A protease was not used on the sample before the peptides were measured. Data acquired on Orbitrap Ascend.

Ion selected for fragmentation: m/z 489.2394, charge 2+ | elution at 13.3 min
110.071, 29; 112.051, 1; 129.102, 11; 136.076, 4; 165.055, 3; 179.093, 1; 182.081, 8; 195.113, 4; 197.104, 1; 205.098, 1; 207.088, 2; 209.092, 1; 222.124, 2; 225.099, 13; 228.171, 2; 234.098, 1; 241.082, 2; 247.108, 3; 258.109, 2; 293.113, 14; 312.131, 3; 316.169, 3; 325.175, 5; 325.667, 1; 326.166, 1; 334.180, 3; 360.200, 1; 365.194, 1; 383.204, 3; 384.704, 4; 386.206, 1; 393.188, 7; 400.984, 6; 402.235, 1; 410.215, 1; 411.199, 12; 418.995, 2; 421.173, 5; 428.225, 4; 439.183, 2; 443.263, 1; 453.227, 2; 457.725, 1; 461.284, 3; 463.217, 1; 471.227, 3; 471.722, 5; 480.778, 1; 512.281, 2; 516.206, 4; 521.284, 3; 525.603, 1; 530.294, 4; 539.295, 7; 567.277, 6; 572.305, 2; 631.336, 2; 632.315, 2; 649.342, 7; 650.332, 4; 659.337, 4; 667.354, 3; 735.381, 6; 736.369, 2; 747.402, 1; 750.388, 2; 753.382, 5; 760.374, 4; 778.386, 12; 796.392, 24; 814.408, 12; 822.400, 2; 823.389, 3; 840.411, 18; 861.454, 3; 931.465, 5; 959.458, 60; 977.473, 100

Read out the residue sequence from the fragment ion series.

Neutral precursor mass: 976.464 Da, from m/z 489.2394 at charge 2+.

Start at 19.018 (water plus a proton) and follow the y series from the C-terminus:
y1 182.081: +163.063 = Y
y3 439.183: +257.102 = a gap that may be A + W, or E + Q (this step gives no order)
y4 567.277: +128.094 = K
y6 753.382: +186.105 = a gap that may be S + V (this step gives no order)
y7 840.411: +87.029 = S
From: last y ion; to: whole peptide (MH+); difference: 137.06 = H

Stepping through the b ions from the N-terminus, beginning from a proton (1.007):
b2 225.099: +224.092 = a gap that may be H + S (this step gives no order)
b3 312.131: +87.032 = S
b4 411.199: +99.068 = V
b5 539.295: +128.096 = K
b6 667.354: +128.059 = Q
b7 796.392: +129.038 = E
From the last b ion to the whole peptide (MH+, less water): 163.07 = Y

Answer: the peptide is HSSVKQEY, with calculated mass 976.461 Da.

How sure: confident, 99%
Fragment annotation: 110.07 is immonium H, 136.08 is immonium Y, 182.08 is y1, 197.10 is a2, 207.09 is b2-H2O, 225.10 is b2, 228.17 is internal VK, 258.11 is internal QE, 293.11 is y2-H2O, 312.13 is b3, 325.18 is b6-H2O²⁺, 325.67 is b6-NH3²⁺, 334.18 is b6²⁺, 383.20 is a4, 386.21 is internal KQE, 393.19 is b4-H2O, 402.24 is internal SSVK, 411.20 is b4, 421.17 is y3-H2O, 439.18 is y3, 443.26 is internal SVKQ, 521.28 is b5-H2O, 539.30 is b5, 567.28 is y4, 649.34 is b6-H2O, 650.33 is b6-NH3, 667.35 is b6, 753.38 is y6, 778.39 is b7-H2O, 796.39 is b7, 822.40 is y7-H2O, 823.39 is y7-NH3, 840.41 is y7, 977.47 is p